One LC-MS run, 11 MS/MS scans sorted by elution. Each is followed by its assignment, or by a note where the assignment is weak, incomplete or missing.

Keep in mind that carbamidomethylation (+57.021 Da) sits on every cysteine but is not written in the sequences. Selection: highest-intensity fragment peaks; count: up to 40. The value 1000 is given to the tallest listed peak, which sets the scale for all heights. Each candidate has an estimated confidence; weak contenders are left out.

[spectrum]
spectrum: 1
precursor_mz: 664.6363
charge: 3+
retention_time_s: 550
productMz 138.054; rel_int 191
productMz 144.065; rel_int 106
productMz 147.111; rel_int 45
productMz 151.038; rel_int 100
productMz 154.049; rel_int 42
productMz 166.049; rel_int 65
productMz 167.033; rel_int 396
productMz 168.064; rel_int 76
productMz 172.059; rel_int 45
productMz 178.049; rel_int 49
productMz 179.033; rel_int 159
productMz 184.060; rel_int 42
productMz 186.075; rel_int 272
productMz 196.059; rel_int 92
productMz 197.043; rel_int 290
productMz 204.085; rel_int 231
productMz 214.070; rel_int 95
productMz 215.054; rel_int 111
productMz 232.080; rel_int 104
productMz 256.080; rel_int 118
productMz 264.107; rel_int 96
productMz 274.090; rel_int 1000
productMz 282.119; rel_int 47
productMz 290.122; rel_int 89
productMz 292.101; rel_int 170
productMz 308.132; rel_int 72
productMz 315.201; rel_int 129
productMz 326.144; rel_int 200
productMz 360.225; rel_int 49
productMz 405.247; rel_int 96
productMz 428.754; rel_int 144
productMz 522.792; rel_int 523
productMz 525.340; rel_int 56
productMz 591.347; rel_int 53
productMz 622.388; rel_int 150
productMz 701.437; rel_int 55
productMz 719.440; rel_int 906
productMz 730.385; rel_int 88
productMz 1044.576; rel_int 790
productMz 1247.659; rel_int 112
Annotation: oxonium HexNAc fragment = 138.054 | oxonium HexNAc fragment = 144.065 | y1 = 147.111 | oxonium HexNAc-2H2O = 168.064 | oxonium HexNAc-H2O = 186.075 | oxonium HexNAc = 204.085 | oxonium NeuAc-H2O = 274.090 | oxonium NeuAc = 292.101 | b3-H2O = 308.132 | y3 = 315.201 | b3 = 326.144 | y7(2+) = 360.225 | internal PPPL = 405.247 | y8(2+) = 428.754 | Y0(2+) = 522.792 | y5 = 525.340 | y6 = 622.388 | y7 = 719.440 | b7 = 730.385 | Y0 = 1044.576 | Y1 = 1247.659
What it could be:
- STHPPPLPAK with O-linked sugar of composition HexNAc1Hex1NeuAc2 (+947.323 Da); the site is not settled (confidence 90%)

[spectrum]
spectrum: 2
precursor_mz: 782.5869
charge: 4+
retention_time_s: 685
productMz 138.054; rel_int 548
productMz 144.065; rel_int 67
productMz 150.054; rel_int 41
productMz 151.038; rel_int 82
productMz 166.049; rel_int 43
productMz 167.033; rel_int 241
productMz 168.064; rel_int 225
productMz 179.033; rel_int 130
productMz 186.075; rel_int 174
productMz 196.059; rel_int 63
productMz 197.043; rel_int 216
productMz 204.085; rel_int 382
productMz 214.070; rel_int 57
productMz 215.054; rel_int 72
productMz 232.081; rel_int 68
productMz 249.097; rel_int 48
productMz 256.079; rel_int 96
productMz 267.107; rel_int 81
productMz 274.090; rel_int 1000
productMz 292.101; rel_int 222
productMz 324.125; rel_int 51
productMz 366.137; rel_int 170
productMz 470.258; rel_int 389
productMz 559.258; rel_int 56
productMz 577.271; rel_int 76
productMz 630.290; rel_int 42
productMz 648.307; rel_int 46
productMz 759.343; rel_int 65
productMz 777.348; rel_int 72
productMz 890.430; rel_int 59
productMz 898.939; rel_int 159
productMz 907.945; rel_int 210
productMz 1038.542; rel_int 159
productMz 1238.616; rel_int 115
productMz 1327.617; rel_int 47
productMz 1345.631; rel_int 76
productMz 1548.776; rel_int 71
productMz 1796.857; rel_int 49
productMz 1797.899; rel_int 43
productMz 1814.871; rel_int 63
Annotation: nothing assigned
What it could be: no confident match

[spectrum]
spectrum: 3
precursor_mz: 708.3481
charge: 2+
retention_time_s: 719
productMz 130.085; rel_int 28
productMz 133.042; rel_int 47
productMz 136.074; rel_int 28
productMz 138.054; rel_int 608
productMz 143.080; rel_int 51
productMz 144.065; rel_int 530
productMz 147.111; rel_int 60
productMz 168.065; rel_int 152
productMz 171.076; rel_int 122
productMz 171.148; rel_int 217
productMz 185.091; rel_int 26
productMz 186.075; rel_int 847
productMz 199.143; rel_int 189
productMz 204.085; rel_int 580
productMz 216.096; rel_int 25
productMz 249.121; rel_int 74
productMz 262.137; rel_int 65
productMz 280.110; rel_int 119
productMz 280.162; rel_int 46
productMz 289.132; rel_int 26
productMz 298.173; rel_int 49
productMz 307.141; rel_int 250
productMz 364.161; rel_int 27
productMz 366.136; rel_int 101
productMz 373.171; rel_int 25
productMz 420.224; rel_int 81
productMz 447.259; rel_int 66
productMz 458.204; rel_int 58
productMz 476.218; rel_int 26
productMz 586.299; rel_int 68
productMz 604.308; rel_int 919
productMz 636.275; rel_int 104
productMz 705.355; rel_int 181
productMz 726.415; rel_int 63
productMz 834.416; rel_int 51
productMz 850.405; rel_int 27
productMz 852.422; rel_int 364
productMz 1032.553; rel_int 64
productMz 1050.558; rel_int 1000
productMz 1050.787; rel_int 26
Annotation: y1-NH3 = 130.085 | immonium C(cam) = 133.042 | oxonium HexNAc fragment = 138.054 | oxonium HexNAc fragment = 144.065 | y1 = 147.111 | oxonium HexNAc-2H2O = 168.065 | a2 = 171.148 | internal PS = 185.091 | oxonium HexNAc-H2O = 186.075 | b2 = 199.143 | oxonium HexNAc = 204.085 | internal FT = 249.121 | internal PSI-H2O = 280.162 | y2-H2O = 289.132 | internal PSI = 298.173 | y2 = 307.141 | oxonium HexHexNAc = 366.136 | y3 = 420.224 | b4 = 447.259 | internal PSIC = 458.204 | y5-H2O = 586.299 | y5 = 604.308 | y6 = 705.355 | b7-H2O = 726.415 | y7-H2O = 834.416 | y7 = 852.422 | Y0 = 1050.558
What it could be:
- VVFTPSICK with O-linked sugar of composition HexNAc1Hex1 (+365.132 Da) (unlocalised) (confidence 90%)

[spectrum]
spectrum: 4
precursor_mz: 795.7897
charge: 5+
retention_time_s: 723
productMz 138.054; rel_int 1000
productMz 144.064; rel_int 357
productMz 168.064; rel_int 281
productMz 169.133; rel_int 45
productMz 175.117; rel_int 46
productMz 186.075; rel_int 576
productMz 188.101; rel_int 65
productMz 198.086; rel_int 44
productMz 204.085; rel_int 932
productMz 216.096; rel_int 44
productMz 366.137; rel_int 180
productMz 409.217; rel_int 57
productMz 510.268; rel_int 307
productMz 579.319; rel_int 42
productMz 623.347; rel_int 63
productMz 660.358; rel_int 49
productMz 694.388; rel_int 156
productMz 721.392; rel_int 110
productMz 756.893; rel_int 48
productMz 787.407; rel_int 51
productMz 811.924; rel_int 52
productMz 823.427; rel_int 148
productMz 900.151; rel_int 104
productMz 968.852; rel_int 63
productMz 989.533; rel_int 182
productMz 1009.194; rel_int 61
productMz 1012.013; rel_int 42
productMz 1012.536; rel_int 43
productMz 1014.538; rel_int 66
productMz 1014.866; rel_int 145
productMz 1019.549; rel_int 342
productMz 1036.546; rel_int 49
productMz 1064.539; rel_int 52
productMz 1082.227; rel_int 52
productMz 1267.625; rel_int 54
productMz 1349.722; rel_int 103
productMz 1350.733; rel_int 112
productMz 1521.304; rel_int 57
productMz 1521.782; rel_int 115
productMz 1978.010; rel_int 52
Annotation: oxonium HexNAc fragment = 138.054 | oxonium HexNAc fragment = 144.064 | oxonium HexNAc-2H2O = 168.064 | y1 = 175.117 | oxonium HexNAc-H2O = 186.075 | a2 = 188.101 | b2-H2O = 198.086 | oxonium HexNAc = 204.085 | b2 = 216.096 | oxonium HexHexNAc = 366.137 | y3 = 409.217 | y4 = 510.268 | y5 = 623.347 | y6 = 694.388 | b7-H2O = 721.392 | y14(2+) = 787.407 | Y1(4+) = 811.924 | y7 = 823.427 | y25(3+) = 900.151 | y18(2+) = 989.533 | Y0(3+) = 1014.538 | Y0(3+)+i = 1014.866 | y9 = 1019.549 | a10 = 1036.546 | b10 = 1064.539 | Y1(3+) = 1082.227 | y25(2+) = 1349.722 | Y0(2+) = 1521.304
What it could be:
- NTQPVAKSTHPPPLPAKEEPVEALTFSR, carrying O-linked sugar of composition HexNAc3Hex2 (+933.344 Da) at an undetermined site (confidence 90%)

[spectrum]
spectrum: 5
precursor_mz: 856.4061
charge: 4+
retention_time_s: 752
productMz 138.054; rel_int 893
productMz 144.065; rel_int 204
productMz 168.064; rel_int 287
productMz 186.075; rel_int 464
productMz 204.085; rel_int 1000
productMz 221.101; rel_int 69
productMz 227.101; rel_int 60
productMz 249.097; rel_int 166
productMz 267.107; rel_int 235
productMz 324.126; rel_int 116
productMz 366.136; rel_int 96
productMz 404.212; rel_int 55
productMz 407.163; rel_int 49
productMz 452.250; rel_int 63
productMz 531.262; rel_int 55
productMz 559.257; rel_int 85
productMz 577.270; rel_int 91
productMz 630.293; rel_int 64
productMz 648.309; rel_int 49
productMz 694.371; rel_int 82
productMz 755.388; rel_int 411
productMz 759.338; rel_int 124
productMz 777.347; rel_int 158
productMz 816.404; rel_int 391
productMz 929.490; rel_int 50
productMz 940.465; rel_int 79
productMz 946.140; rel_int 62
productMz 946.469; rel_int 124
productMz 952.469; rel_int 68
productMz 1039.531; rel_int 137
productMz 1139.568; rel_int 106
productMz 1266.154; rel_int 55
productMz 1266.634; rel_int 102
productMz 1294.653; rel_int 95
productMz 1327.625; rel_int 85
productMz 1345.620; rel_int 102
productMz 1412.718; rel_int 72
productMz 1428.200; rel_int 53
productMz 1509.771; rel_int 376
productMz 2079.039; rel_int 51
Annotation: nothing assigned
What it could be: no reliable match

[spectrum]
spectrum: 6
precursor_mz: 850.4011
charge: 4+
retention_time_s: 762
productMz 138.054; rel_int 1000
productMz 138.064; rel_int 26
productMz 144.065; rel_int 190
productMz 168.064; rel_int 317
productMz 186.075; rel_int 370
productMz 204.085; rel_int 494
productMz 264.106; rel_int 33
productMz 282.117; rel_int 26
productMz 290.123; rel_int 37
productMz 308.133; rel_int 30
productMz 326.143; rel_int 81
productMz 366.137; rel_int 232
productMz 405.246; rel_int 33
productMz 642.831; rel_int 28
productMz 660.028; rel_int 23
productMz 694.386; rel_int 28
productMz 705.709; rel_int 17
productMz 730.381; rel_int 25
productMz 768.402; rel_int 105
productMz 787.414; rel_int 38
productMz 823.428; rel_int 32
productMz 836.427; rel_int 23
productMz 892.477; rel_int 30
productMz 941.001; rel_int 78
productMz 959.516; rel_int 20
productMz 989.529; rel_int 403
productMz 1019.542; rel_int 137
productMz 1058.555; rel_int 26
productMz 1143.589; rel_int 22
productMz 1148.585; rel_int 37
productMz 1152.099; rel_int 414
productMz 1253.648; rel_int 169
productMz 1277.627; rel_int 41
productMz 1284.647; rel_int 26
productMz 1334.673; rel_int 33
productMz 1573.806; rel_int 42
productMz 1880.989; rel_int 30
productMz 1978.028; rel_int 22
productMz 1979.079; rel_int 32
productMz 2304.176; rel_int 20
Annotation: oxonium HexNAc fragment = 138.054 | oxonium HexNAc fragment = 144.065 | oxonium HexNAc-2H2O = 168.064 | oxonium HexNAc-H2O = 186.075 | oxonium HexNAc = 204.085 | b3-H2O = 308.133 | b3 = 326.143 | oxonium HexHexNAc = 366.137 | internal PPPL = 405.246 | b12(2+) = 642.831 | y18(3+) = 660.028 | y6 = 694.386 | y19(3+) = 705.709 | b7 = 730.381 | Y0(3+) = 768.402 | y14(2+) = 787.414 | y7 = 823.428 | y16(2+) = 892.477 | y17(2+) = 941.001 | y18(2+) = 989.529 | y9 = 1019.542 | y10 = 1148.585 | Y0(2+) = 1152.099 | Y1(2+) = 1253.648 | y11 = 1277.627 | b12 = 1284.647 | y14 = 1573.806 | y17 = 1880.989 | y18 = 1978.028
What it could be:
- STHPPPLPAKEEPVEALTFSR plus O-linked sugar of composition HexNAc3Hex3 (+1095.397 Da), site not determined (confidence 90%)

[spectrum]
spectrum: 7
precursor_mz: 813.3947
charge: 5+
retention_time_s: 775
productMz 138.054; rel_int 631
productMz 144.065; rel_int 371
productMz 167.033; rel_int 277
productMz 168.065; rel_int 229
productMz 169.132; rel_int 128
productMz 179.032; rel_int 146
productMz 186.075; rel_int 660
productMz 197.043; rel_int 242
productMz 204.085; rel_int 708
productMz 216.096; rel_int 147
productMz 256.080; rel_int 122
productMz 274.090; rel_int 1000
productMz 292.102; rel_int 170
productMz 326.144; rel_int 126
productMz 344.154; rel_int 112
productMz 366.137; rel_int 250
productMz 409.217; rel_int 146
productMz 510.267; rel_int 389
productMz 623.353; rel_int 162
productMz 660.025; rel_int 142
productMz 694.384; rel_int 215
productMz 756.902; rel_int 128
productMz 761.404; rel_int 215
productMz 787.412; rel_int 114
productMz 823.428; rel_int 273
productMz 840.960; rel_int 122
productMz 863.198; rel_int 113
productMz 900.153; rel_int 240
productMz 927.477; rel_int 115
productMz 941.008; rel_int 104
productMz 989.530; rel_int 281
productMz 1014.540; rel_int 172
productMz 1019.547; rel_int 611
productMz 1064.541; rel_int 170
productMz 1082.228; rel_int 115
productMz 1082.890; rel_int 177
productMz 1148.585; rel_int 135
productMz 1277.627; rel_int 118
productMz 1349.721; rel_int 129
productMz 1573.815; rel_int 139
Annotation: oxonium HexNAc fragment = 138.054 | oxonium HexNAc fragment = 144.065 | oxonium HexNAc-2H2O = 168.065 | oxonium HexNAc-H2O = 186.075 | oxonium HexNAc = 204.085 | b2 = 216.096 | oxonium NeuAc-H2O = 274.090 | oxonium NeuAc = 292.102 | b3-H2O = 326.144 | b3 = 344.154 | oxonium HexHexNAc = 366.137 | y3 = 409.217 | y4 = 510.267 | y5 = 623.353 | y18(3+) = 660.025 | y6 = 694.384 | y14(2+) = 787.412 | y7 = 823.428 | y25(3+) = 900.153 | b9 = 927.477 | y17(2+) = 941.008 | y18(2+) = 989.530 | Y0(3+) = 1014.540 | y9 = 1019.547 | b10 = 1064.541 | Y1(3+) = 1082.228 | y10 = 1148.585 | y11 = 1277.627 | y25(2+) = 1349.721 | y14 = 1573.815
What it could be:
- NTQPVAKSTHPPPLPAKEEPVEALTFSR and O-linked sugar of composition HexNAc2Hex2NeuAc1 (+1021.360 Da), position not fixed by the fragments (confidence 90%)

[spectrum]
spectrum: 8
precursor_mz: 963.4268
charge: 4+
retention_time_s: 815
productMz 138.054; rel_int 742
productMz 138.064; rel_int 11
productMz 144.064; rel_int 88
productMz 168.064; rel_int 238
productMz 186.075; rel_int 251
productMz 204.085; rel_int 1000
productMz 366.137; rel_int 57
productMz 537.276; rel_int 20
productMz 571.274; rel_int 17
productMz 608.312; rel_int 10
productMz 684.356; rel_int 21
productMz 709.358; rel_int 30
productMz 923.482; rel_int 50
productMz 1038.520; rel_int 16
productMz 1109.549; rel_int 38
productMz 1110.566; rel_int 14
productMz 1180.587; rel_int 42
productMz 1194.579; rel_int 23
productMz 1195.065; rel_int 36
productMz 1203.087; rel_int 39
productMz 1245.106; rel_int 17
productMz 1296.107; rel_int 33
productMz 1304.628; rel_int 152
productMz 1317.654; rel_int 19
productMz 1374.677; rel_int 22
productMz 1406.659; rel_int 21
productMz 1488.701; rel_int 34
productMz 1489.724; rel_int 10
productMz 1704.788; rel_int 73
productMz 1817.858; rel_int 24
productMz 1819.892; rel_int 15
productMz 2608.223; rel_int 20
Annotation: oxonium HexNAc fragment = 138.054 | oxonium HexNAc fragment = 144.064 | oxonium HexNAc-2H2O = 168.064 | oxonium HexNAc-H2O = 186.075 | oxonium HexNAc = 204.085 | oxonium HexHexNAc = 366.137 | y4 = 537.276 | b6-NH3 = 571.274 | y5 = 608.312 | b7-NH3 = 684.356 | y6 = 709.358 | y8 = 923.482 | y9 = 1038.520 | y10 = 1109.549 | y11 = 1180.587 | Y0(2+) = 1203.087 | Y1(2+) = 1304.628 | y12 = 1317.654 | y13 = 1374.677 | y14 = 1488.701 | y16 = 1704.788 | y17 = 1817.858 | Y1 = 2608.223
What it could be:
- GNTTTLISENGHAADTLTATNFR plus an N-glycan near 1445 Da; its composition is open, taking the precursor as the M+1 isotope peak (confidence 90%)

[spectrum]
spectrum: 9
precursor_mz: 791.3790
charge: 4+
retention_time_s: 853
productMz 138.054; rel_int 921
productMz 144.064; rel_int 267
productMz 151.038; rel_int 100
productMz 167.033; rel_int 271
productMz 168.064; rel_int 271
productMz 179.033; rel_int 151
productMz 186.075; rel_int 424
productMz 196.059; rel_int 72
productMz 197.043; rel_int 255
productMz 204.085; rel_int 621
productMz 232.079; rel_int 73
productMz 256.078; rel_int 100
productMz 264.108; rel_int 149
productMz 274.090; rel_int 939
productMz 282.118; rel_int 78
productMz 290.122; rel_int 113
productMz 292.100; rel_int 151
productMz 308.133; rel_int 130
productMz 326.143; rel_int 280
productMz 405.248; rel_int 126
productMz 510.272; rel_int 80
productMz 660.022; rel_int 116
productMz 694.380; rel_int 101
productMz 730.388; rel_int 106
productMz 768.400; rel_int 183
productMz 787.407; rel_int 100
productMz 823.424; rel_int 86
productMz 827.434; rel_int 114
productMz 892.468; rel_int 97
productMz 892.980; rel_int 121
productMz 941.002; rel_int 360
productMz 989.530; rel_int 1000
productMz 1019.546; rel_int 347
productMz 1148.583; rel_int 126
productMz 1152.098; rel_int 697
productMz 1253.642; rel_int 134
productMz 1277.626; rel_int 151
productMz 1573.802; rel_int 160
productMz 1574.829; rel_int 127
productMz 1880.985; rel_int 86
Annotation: oxonium HexNAc fragment = 138.054 | oxonium HexNAc fragment = 144.064 | oxonium HexNAc-2H2O = 168.064 | oxonium HexNAc-H2O = 186.075 | oxonium HexNAc = 204.085 | oxonium NeuAc-H2O = 274.090 | oxonium NeuAc = 292.100 | b3-H2O = 308.133 | b3 = 326.143 | internal PPPL = 405.248 | y18(3+) = 660.022 | y6 = 694.380 | b7 = 730.388 | Y0(3+) = 768.400 | y14(2+) = 787.407 | y7 = 823.424 | b8 = 827.434 | y16(2+) = 892.468 | y17(2+) = 941.002 | y18(2+) = 989.530 | y9 = 1019.546 | y10 = 1148.583 | Y0(2+) = 1152.098 | Y1(2+) = 1253.642 | y11 = 1277.626 | y14 = 1573.802 | y17 = 1880.985
What it could be:
- STHPPPLPAKEEPVEALTFSR, carrying O-linked sugar of composition HexNAc2Hex1NeuAc1 (+859.307 Da) at an undetermined site (confidence 90%)

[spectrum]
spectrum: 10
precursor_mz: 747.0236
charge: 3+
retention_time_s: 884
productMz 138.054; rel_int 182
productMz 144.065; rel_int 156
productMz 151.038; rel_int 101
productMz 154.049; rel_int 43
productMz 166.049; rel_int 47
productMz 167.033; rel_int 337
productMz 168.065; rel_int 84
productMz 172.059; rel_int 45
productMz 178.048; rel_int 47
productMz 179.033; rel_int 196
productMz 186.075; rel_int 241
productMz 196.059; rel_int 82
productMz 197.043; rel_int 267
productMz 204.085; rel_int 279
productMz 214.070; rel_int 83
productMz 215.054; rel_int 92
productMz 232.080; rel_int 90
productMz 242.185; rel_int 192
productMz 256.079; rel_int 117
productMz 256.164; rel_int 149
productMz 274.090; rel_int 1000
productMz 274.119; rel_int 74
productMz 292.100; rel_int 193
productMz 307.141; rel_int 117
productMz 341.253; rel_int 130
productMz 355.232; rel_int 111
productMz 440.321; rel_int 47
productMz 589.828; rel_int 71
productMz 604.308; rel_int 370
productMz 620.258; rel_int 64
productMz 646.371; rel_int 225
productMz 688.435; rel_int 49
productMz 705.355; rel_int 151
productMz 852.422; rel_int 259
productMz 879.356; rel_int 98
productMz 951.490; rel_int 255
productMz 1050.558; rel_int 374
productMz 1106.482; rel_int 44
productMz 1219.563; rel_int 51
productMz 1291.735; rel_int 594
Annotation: oxonium HexNAc fragment = 138.054 | oxonium HexNAc fragment = 144.065 | oxonium HexNAc-2H2O = 168.065 | oxonium HexNAc-H2O = 186.075 | oxonium HexNAc = 204.085 | b2 = 242.185 | oxonium NeuAc-H2O = 274.090 | internal IC = 274.119 | oxonium NeuAc = 292.100 | y2 = 307.141 | b3 = 341.253 | b4 = 440.321 | y10(2+) = 589.828 | y5 = 604.308 | Y0(2+) = 646.371 | b6 = 688.435 | y6 = 705.355 | y7 = 852.422 | y8 = 951.490 | y9 = 1050.558 | Y0 = 1291.735
What it could be:
- IKVVFTPSICK with O-linked sugar of composition HexNAc1Hex1NeuAc2 (+947.323 Da); the site is not settled (confidence 90%)

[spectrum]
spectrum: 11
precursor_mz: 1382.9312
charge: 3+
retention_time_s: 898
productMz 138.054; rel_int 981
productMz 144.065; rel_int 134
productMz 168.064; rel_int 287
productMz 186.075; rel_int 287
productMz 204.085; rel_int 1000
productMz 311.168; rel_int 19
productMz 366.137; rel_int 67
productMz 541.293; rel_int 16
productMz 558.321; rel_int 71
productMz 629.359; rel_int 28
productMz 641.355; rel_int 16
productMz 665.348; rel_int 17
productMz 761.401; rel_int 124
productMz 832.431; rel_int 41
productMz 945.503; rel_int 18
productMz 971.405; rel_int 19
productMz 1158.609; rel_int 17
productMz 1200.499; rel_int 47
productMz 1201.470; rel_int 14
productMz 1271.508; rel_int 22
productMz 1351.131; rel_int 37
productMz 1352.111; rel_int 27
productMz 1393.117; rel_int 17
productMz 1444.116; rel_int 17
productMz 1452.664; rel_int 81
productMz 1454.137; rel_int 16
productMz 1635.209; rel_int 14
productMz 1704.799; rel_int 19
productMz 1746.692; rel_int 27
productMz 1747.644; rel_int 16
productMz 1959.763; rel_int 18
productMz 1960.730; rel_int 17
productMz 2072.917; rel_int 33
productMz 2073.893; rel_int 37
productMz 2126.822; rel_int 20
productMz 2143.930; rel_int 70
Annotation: nothing assigned
What it could be: no confident match

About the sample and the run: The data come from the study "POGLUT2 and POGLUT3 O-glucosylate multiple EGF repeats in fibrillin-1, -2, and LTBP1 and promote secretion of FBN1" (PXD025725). The sample comes from Homo sapiens. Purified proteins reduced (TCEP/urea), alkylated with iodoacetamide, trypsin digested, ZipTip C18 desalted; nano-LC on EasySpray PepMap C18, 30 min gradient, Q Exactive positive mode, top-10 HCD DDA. Sample conditions: strain: HEK293T; material: recombinant protein purified from conditioned medium; genotype: wild type; protein: LTBP1. The peptides come from proteins digested with trypsin. Tandem mass spectra were obtained on Q Exactive by means of HCD fragmentation.